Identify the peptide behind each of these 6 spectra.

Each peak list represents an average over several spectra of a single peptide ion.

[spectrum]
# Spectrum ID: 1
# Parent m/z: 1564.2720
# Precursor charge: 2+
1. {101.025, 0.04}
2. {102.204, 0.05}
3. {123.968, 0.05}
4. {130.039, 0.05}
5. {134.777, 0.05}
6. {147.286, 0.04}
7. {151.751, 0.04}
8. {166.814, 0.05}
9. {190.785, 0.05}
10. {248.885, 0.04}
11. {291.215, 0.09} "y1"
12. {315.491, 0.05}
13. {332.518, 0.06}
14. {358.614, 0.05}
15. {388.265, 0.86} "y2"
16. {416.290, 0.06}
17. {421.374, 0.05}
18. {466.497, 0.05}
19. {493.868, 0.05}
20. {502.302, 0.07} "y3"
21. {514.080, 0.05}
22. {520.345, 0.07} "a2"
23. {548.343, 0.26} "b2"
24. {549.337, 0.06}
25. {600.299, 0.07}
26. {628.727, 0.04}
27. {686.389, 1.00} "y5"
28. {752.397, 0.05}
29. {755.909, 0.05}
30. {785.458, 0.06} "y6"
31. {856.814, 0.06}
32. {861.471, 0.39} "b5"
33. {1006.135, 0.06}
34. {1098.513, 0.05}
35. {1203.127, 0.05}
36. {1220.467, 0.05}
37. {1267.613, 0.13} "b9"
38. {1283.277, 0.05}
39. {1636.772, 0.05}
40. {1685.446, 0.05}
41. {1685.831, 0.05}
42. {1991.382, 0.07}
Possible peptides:
1) [iTRAQ4plex]-MK[iTRAQ4plex]PTDGSFDSFNDGVDNNLVPSNPK[iTRAQ4plex] (prob. 0.90)
Order not fixed by the main ion series: M1-K2, P3-D5, G6-D9, S10-L19, P21-S22

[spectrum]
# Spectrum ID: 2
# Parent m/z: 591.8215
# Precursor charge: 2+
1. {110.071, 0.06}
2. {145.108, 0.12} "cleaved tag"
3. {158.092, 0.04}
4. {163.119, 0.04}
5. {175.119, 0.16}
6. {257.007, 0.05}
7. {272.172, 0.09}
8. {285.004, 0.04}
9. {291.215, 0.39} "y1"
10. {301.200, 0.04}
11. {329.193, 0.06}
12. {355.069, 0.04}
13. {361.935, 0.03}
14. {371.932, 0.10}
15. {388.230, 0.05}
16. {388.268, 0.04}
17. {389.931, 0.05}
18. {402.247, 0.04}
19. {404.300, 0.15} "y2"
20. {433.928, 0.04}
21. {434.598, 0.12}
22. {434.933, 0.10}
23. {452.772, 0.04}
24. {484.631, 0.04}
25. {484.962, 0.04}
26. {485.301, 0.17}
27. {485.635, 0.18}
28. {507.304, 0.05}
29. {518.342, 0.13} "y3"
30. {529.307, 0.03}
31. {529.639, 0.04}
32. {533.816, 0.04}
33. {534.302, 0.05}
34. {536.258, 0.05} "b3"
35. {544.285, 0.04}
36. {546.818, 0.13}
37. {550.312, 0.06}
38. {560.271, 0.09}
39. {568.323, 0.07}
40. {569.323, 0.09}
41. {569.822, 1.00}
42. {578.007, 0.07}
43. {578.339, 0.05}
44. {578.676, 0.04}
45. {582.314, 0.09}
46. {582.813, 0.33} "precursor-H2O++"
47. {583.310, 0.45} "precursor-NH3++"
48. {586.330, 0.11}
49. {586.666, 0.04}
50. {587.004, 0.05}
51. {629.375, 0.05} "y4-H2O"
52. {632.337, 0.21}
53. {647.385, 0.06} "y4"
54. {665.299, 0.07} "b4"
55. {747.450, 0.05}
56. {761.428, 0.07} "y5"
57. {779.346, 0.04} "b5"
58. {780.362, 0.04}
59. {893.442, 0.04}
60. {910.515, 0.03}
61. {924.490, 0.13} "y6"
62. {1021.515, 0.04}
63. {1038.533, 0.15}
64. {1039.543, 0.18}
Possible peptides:
1) [iTRAQ4plex]-NYNENLK[iTRAQ4plex] (prob. 0.99)
Order not fixed by the main ion series: none

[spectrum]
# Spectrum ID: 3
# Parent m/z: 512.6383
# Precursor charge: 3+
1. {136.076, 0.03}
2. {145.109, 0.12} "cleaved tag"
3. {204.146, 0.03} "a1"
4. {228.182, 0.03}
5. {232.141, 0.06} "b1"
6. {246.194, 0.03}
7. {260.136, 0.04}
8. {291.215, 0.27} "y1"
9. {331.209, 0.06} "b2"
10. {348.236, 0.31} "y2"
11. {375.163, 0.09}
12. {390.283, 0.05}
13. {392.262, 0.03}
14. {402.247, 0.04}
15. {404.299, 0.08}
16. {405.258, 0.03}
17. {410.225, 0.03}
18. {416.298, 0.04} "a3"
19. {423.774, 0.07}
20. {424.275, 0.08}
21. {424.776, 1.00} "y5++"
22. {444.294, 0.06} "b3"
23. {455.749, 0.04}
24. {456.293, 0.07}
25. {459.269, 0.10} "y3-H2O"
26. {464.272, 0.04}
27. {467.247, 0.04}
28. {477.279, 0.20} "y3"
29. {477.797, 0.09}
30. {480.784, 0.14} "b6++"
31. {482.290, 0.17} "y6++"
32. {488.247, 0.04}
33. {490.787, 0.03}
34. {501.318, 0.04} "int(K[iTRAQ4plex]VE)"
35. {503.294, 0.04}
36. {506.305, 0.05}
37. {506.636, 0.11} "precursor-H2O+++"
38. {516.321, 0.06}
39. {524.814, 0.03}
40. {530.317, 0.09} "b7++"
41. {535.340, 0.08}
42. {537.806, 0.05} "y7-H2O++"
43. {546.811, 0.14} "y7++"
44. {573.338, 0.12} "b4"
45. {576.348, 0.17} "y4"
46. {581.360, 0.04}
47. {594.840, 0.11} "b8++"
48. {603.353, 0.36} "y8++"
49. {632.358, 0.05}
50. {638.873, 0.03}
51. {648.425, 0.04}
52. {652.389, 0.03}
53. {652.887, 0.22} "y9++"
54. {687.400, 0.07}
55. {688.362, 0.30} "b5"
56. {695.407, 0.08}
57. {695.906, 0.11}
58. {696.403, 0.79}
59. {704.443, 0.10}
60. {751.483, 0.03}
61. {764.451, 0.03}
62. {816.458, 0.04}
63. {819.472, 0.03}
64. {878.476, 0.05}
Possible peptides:
1) [iTRAQ4plex]-SVLEDK[iTRAQ4plex]VEGK[iTRAQ4plex] (prob. 0.99)
Order not fixed by the main ion series: none

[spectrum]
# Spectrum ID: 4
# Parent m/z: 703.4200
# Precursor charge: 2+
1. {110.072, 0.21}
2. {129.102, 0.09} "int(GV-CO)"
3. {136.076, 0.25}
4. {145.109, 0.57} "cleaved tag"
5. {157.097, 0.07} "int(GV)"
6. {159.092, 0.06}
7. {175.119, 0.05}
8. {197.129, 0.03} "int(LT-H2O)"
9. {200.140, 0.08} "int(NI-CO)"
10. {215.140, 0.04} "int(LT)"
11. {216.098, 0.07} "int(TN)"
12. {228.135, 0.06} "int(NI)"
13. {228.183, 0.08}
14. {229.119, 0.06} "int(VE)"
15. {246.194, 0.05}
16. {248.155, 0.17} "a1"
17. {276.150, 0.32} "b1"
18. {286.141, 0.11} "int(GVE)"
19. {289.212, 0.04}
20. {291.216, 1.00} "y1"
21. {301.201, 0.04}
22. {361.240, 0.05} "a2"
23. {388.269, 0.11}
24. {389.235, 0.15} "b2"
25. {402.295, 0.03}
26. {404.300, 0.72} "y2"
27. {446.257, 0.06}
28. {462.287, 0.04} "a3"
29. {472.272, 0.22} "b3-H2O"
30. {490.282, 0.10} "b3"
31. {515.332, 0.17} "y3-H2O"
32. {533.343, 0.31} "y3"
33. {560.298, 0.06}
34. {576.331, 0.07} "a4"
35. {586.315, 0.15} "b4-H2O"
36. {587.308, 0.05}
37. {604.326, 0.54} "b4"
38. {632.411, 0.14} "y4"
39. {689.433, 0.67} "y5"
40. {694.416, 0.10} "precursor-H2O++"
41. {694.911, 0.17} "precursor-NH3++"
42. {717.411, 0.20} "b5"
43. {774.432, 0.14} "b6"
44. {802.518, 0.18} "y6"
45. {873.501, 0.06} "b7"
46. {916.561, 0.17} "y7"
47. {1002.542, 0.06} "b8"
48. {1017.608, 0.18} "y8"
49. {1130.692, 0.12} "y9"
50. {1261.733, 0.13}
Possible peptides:
1) [iTRAQ4plex]-MLTNIGVELK[iTRAQ4plex] (prob. 0.99)
Order not fixed by the main ion series: none

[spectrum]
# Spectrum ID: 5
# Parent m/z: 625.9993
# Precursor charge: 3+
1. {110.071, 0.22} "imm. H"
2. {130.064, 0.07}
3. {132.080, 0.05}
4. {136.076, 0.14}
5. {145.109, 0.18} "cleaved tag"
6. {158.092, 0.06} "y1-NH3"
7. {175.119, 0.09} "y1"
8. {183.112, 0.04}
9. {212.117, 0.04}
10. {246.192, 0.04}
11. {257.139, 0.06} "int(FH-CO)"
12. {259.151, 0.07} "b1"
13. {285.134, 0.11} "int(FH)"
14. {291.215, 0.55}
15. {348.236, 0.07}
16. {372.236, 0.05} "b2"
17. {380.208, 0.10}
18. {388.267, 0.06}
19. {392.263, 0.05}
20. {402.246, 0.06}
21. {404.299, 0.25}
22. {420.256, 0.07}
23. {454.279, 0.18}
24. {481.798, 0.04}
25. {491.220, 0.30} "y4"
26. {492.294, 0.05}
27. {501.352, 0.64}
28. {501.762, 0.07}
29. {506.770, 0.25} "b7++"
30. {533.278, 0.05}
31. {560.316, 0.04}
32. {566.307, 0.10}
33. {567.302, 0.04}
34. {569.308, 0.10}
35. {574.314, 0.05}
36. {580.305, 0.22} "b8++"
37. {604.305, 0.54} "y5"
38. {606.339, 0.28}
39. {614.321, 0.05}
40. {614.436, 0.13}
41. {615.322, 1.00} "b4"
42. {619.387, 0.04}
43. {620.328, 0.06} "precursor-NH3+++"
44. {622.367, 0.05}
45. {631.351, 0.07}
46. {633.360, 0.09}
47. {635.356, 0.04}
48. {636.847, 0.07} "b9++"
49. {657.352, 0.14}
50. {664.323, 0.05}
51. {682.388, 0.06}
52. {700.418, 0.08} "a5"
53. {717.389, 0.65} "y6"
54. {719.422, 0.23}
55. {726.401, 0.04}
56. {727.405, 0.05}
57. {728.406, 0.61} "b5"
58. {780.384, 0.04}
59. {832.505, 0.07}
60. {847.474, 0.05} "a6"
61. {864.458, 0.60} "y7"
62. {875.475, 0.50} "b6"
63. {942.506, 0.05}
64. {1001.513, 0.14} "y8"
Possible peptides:
1) [iTRAQ4plex]-NIENIFHFLISNDR (prob. 0.99)
Order not fixed by the main ion series: E3-N4, S11-D13

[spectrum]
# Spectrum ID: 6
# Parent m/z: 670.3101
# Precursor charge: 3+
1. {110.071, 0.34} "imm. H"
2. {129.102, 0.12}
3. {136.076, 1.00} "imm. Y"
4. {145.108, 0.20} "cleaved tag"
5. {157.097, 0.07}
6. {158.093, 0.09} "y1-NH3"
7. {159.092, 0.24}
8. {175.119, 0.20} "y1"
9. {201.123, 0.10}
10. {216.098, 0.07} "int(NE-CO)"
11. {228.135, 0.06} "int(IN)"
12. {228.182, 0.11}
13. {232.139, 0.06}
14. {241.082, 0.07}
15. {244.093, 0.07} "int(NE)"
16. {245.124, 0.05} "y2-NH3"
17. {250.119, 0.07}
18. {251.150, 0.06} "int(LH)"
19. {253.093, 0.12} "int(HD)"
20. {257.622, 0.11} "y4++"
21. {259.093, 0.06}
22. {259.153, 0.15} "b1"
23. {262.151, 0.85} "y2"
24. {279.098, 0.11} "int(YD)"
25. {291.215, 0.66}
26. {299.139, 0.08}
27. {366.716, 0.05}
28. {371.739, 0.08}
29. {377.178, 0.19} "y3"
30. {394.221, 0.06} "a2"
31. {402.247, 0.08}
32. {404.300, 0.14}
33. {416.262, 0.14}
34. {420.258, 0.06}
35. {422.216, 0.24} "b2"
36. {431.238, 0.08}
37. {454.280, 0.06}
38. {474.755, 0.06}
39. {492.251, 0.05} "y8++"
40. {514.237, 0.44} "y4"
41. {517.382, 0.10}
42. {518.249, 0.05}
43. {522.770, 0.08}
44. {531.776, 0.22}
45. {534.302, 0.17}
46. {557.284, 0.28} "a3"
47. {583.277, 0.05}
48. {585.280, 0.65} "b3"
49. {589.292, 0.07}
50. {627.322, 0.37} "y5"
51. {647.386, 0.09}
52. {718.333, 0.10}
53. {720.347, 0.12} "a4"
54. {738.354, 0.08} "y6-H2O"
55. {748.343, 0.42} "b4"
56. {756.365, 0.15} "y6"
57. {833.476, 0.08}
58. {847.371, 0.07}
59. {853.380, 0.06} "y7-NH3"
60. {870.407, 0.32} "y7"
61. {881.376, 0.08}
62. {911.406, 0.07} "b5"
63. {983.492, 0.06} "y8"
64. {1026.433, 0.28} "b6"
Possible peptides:
1) [iTRAQ4plex]-NYYYYDINELHDSR (prob. 0.99)
Order not fixed by the main ion series: none

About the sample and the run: Species: Plasmodium falciparum. Fragment ions were generated by HCD.